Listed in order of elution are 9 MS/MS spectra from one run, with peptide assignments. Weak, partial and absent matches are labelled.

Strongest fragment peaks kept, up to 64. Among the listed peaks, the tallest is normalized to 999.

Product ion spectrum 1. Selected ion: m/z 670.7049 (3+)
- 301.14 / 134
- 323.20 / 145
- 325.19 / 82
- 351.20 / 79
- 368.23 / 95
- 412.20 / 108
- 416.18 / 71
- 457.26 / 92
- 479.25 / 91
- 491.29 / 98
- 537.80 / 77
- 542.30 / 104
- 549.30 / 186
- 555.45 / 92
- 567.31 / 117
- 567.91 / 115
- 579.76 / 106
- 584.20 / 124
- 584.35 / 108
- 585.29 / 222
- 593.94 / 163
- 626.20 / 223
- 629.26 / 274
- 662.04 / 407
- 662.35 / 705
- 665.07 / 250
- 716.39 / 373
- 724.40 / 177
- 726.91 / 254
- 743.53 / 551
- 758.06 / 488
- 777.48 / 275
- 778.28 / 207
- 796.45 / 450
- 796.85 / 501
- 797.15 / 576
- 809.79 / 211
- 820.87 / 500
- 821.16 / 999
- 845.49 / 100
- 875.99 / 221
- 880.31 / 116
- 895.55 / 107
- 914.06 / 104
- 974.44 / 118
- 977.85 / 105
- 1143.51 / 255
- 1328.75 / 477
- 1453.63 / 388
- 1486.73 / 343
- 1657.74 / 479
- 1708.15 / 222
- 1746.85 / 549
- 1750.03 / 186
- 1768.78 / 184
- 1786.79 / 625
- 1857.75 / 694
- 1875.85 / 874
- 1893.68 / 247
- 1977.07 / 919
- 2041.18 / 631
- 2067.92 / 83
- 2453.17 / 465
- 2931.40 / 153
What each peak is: no ion series assigned
First choice: not identified

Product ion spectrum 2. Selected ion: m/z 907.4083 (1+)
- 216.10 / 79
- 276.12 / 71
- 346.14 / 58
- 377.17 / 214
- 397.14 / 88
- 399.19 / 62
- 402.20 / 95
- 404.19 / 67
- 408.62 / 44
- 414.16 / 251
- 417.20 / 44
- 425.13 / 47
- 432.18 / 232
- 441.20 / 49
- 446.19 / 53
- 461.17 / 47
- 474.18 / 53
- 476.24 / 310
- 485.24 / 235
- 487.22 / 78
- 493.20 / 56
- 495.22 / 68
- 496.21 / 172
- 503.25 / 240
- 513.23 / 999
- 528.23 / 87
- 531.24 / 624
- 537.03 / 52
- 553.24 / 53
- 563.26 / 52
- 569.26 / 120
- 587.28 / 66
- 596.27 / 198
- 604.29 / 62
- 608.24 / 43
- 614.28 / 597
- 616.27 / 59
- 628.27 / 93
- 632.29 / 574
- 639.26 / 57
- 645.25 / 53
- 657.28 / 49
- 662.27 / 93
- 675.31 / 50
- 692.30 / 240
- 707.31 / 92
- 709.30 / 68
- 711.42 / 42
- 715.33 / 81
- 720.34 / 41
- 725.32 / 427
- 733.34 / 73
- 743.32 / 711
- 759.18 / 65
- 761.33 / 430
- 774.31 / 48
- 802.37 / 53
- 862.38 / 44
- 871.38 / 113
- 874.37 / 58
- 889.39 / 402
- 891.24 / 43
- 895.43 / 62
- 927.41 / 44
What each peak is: 276.12 = y(2), 377.17 = y(3), 476.24 = y(4), 563.26 = y(5), 692.30 = y(6), 216.10 = b(2), 432.18 = b(4), 531.24 = b(5), 632.29 = b(6), 761.33 = b(7), 802.37 = y(7)-H2O, 414.16 = b(4)-H2O, 513.23 = b(5)-H2O, 614.28 = b(6)-H2O, 743.32 = b(7)-H2O, 503.25 = a(5), 604.29 = a(6), 733.34 = a(7), 889.39 = p-H2O, 417.20 = int(ESVT)
First choice: SQESVTEQ, 0.95
Modifications: none
Calculated mass: 906.3931 Da
Bond coverage: 6 of 7
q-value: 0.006

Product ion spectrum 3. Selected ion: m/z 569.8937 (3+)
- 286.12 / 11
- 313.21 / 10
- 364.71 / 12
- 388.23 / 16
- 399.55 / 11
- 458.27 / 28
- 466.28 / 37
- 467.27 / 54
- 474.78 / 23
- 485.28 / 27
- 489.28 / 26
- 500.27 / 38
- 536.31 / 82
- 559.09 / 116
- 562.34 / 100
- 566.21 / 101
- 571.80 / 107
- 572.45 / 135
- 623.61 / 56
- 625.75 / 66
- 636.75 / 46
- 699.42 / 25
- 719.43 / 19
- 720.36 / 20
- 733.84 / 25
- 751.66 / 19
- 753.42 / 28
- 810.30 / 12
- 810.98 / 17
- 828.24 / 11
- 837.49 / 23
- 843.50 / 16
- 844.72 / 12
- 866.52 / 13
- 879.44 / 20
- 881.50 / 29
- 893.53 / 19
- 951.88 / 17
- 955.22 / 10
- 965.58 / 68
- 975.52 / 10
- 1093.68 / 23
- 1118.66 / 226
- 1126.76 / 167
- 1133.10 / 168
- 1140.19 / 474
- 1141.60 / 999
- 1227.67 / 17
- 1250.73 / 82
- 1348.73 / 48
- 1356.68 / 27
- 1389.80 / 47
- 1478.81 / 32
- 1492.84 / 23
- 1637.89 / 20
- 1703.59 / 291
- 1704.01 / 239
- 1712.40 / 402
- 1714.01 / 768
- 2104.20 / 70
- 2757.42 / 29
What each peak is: no ion series assigned
First choice: no reliable match

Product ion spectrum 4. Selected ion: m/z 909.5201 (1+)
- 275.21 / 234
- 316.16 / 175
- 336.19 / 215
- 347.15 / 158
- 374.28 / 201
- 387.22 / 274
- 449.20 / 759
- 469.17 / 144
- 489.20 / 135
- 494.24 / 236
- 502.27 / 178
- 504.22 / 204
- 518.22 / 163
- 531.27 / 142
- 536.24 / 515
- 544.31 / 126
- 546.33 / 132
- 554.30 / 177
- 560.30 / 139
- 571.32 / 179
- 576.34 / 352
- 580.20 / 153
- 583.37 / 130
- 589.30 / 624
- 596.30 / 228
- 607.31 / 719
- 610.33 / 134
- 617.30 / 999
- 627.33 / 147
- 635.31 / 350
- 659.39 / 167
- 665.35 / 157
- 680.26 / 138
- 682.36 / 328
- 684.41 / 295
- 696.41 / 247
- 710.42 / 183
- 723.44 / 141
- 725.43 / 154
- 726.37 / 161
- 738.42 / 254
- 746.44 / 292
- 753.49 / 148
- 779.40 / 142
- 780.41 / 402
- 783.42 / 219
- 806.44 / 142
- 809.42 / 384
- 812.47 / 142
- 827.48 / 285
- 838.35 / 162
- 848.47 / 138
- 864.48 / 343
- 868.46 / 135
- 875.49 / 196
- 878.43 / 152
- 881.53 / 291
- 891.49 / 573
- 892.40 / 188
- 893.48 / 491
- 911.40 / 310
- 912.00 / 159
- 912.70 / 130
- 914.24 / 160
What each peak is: 275.21 = y(2), 374.28 = y(3), 576.34 = y(5), 746.44 = y(7), 449.20 = b(4), 536.24 = b(5), 635.31 = b(6), 518.22 = b(5)-H2O, 617.30 = b(6)-H2O, 607.31 = a(6), 891.49 = p-H2O
First choice: YGLDSVKK, 0.95
Modifications: none
Calculated mass: 908.4967 Da
Bond coverage: 5 of 7
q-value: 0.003

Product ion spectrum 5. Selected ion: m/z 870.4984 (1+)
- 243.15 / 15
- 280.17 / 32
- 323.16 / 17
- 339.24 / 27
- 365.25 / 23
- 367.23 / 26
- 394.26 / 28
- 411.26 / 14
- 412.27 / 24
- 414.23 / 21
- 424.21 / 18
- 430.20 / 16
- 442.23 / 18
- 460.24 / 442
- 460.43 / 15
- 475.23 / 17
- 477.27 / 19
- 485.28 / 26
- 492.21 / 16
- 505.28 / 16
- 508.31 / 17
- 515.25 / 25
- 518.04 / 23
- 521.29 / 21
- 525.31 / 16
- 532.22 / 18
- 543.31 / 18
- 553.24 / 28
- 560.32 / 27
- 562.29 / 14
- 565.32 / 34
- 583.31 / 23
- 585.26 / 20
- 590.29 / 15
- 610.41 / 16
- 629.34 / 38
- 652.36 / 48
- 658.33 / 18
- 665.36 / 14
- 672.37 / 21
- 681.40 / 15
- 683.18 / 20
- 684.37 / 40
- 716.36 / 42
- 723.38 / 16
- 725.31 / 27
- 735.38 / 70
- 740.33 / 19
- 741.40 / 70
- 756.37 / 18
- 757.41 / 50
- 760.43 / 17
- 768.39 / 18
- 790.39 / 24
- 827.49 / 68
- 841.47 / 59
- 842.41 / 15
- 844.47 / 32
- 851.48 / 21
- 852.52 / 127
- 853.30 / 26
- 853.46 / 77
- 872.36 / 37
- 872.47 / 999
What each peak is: 460.24 = y(5), 757.41 = y(8), 411.26 = b(4), 508.31 = b(5), 652.36 = b(7), 442.23 = y(5)-H2O, 853.46 = p-NH3
First choice: LPTVPGSSI, 0.90
Modifications: none
Calculated mass: 869.4858 Da
Bond coverage: 4 of 8
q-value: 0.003

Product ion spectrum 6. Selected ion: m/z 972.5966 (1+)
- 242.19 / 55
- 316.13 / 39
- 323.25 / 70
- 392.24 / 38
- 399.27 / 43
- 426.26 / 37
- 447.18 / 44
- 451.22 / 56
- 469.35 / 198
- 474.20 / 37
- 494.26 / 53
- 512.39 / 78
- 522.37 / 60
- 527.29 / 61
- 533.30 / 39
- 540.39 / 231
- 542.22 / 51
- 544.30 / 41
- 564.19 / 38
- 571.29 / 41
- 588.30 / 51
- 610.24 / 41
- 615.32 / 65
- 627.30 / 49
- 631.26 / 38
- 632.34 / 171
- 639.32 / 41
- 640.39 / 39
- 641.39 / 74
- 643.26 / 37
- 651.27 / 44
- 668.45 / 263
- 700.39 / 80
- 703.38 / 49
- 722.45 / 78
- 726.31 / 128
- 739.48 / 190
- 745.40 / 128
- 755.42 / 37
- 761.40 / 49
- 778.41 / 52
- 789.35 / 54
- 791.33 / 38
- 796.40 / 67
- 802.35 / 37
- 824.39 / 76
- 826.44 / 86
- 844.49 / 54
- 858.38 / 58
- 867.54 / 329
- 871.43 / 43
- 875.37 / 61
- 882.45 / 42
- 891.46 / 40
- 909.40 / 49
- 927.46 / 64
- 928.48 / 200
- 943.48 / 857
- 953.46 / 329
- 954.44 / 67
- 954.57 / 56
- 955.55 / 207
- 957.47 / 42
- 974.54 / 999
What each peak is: 632.34 = y(6), 745.40 = y(7), 844.49 = y(8), 469.35 = b(4), 540.39 = b(5), 668.45 = b(6), 739.48 = b(7), 867.54 = b(8), 615.32 = y(6)-NH3, 522.37 = b(5)-H2O, 722.45 = b(7)-NH3, 512.39 = a(5), 954.57 = p-H2O, 955.55 = p-NH3
First choice: KVLKAQAQS, 0.98
Modifications: none
Calculated mass: 971.5764 Da
Bond coverage: 8 of 8
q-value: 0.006

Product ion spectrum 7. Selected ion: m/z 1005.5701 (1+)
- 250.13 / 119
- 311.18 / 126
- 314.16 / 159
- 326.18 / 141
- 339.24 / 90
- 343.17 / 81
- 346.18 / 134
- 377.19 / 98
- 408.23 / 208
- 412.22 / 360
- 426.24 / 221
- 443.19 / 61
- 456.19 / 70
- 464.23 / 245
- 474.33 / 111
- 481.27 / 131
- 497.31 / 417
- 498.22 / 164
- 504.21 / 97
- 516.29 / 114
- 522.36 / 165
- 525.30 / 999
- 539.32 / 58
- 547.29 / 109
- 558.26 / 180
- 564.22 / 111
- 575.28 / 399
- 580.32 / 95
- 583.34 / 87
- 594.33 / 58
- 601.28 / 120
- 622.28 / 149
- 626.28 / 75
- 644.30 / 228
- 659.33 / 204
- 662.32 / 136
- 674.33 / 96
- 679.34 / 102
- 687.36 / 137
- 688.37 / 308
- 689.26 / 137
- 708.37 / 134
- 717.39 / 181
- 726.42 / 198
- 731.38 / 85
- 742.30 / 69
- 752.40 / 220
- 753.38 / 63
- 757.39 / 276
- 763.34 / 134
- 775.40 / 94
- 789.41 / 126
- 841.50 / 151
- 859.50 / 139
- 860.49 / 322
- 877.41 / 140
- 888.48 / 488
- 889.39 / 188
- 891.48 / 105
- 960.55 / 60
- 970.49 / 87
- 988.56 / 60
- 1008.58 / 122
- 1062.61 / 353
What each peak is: 481.27 = y(4), 580.32 = y(5), 426.24 = b(4), 525.30 = b(5), 688.37 = b(6), 775.40 = b(7), 888.48 = b(8), 408.23 = b(4)-H2O, 757.39 = b(7)-H2O, 497.31 = a(5), 860.49 = a(8), 412.22 = int(PSQV), 575.28 = int(PSQVY), 662.32 = int(PSQVYS)
First choice: LPSQVYSLV, 0.95
Modifications: none
Calculated mass: 1004.5542 Da
Bond coverage: 5 of 8
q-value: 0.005

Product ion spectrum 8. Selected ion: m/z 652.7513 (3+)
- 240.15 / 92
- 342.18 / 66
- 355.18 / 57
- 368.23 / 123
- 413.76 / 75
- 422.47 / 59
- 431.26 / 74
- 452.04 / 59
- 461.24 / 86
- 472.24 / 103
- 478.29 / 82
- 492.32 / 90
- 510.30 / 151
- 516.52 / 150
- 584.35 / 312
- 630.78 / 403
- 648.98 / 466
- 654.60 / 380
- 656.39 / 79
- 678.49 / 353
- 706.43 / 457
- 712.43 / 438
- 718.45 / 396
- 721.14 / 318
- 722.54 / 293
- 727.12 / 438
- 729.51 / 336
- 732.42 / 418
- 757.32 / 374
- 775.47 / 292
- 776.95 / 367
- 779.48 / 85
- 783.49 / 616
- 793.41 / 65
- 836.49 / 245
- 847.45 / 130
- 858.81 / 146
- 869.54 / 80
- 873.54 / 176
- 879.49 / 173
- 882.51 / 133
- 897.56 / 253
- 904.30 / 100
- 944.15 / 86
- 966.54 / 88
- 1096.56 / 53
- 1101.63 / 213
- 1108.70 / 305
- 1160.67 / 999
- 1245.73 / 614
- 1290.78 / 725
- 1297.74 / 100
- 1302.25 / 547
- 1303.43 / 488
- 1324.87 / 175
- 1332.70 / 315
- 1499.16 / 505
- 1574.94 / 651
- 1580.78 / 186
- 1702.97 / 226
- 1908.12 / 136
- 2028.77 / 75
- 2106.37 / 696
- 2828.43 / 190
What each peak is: no ion series assigned
First choice: none found

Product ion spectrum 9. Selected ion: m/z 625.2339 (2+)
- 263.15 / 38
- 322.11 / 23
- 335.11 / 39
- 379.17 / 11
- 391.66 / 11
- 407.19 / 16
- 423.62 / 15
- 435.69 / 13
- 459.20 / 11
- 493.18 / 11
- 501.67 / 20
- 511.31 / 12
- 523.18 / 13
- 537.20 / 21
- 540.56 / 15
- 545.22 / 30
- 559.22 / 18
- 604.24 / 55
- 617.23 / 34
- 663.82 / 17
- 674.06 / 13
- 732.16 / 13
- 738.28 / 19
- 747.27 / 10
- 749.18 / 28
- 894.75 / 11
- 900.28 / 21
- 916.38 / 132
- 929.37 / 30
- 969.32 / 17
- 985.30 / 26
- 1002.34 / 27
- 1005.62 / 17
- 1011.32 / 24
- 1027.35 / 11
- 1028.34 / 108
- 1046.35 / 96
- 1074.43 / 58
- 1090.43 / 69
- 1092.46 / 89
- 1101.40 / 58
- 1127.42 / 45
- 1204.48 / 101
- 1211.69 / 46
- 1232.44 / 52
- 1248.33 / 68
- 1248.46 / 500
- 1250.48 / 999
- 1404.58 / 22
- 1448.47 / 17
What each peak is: no ion series assigned
First choice: no peptide assigned

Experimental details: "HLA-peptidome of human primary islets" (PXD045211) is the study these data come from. The sample is from Homo sapiens. The sample: material: pancreatic islets; clinical group: non-diabetic donor; treatment: none (untreated); extract: HLA class I-bound peptides (W6/32 immunoprecipitation). No protease digestion was performed before the peptides were measured. Acquisition instrument: timsTOF SCP.